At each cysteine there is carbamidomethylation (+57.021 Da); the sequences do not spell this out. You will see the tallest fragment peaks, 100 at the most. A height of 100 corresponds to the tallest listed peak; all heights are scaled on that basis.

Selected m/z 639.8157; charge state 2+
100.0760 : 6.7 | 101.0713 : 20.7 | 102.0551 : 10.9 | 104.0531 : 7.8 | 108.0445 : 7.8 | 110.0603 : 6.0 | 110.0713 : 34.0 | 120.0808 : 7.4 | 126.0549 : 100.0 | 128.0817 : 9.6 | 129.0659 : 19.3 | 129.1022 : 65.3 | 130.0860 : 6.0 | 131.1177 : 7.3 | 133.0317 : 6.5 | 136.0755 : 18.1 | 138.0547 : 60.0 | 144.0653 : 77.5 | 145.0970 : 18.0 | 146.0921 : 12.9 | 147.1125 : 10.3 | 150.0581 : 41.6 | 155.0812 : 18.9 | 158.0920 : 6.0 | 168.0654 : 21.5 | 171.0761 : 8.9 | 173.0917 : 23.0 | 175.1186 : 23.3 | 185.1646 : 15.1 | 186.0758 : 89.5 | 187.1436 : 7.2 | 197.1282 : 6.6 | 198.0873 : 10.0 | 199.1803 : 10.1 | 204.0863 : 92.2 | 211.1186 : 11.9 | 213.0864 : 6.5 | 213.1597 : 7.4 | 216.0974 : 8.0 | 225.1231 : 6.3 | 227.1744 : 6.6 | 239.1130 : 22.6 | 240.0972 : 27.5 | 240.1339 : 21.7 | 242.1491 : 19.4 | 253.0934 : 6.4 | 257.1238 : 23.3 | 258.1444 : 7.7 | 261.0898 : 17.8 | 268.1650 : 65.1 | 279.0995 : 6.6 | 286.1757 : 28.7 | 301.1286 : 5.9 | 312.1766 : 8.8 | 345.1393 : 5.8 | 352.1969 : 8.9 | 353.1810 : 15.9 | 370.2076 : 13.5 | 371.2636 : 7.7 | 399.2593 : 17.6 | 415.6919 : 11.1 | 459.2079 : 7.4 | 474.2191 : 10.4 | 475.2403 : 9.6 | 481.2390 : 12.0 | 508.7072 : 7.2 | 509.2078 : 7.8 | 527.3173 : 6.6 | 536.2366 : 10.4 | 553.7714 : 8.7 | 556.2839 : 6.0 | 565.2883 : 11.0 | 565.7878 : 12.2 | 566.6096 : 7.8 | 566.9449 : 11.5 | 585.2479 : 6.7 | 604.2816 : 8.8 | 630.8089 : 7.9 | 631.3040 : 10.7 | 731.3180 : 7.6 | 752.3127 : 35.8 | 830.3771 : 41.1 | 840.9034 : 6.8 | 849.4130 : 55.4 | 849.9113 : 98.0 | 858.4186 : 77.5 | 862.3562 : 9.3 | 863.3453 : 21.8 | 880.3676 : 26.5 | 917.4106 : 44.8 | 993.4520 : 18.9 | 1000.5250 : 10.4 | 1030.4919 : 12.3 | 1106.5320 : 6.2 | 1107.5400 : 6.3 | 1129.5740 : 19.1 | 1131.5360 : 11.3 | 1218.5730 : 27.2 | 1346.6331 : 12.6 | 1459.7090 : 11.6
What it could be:
  ATLLQSEKEEM (very high, 99%)
Elemental formula: C53H91N13O21S
Theoretical neutral mass: 1277.6173 Da
Mass error: -0.4 ppm
Matched intensity: 26%
Backbone bonds with an ion: 7 of 10
Residues the ladder does not order: A1-T2, S6-E7, K8-E9
Ions assigned: Imm-Q (101.0713), Imm-E (102.0551), Imm-M (104.0531), a2 (145.0970), y1 (150.0581), b2-H2O (155.0812), b2 (173.0917), y2-H2O (261.0898), b3-H2O (268.1650), y2 (279.0995), b3 (286.1757), internal QSE (345.1393), a4 (371.2636), b4 (399.2593), internal SEKE (474.2191), b5 (527.3173), y4 (536.2366), y9(2+) (553.7714), b10-H2O(2+) (556.2839), b10(2+) (565.2883), b10(2+) 13C (565.7878), precursor-H2O(2+) (630.8089), precursor-NH3(2+) (631.3040), y6 (752.3127), y7-H2O (862.3562), y7-NH3 (863.3453), y7 (880.3676), y8 (993.4520), b9 (1000.5250), y9 (1106.5320), y9 13C (1107.5400), b10 (1129.5740)

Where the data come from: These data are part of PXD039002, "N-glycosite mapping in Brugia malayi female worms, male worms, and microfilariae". Sample species: Brugia malayi. Experimental condition: material: whole worms; time: adult male; treatment: PNGase F deglycosylation in 18O water; extract: total tryptic peptides (no enrichment). The proteins were cleaved with trypsin. MS instrument: Q Exactive.